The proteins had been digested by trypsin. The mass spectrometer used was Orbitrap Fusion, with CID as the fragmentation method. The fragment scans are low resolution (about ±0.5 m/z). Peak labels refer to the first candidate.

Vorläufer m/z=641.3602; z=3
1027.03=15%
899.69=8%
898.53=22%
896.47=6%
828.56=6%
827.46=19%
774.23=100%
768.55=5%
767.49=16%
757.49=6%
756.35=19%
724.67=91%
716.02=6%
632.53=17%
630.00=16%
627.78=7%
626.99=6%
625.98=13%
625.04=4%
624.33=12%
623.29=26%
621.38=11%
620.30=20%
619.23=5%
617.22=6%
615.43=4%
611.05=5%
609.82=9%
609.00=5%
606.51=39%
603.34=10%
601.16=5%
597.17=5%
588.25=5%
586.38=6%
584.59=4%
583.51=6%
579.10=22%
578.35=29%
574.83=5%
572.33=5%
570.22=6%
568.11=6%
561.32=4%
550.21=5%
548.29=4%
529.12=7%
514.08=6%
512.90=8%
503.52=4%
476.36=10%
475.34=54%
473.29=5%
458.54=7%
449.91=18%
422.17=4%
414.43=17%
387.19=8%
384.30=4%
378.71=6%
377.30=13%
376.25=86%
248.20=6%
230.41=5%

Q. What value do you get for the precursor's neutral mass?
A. 1921.059 Da, found by subtracting 1.00728 from the m/z and multiplying the difference by 3.

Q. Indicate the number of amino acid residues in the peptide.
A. Its length is 12 residues.

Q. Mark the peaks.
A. {"376.25": "y1", "475.34": "y2", "767.49": "y4", "384.30": "y4 2+", "896.47": "y5", "512.90": "y6 2+", "548.29": "y7 2+", "473.29": "b2", "586.38": "b3", "756.35": "b4", "378.71": "b4 2+", "827.46": "b5", "414.43": "b5 2+", "898.53": "b6", "449.91": "b6 2+", "578.35": "b8 2+", "724.67": "b10 2+", "774.23": "b11 2+", "620.30": "y3-H2O", "377.30": "y1 M+1", "476.36": "y2 M+1", "757.49": "b4 M+1", "768.55": "y4 M+1", "828.56": "b5 M+1", "899.69": "b6 M+1"}

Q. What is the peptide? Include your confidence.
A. [TMT6plex]-ENLK[Acetyl]AAQEEYVK[TMT6plex]
P(correct): 99%
Alternatives: nothing close